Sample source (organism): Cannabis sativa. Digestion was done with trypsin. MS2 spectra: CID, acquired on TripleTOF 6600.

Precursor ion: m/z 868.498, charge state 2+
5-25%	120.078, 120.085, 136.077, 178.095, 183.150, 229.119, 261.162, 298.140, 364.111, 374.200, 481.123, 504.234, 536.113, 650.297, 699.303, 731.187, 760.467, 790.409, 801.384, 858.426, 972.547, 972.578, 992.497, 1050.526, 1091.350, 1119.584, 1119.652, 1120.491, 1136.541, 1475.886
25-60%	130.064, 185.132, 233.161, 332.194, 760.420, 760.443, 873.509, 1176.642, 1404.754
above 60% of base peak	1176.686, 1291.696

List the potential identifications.
FLALDGFVLPLVFER
Chance of being right: 99%
Other contenders: n/a

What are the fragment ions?
1176.686 → y10
1291.696 → y11
233.161 → a2
873.509 → y7
332.194 → b3
760.443 → y6
1404.754 → y12
120.078 → F immonium
261.162 → b2
972.578 → y8
229.119 → int. LD
1119.652 → y9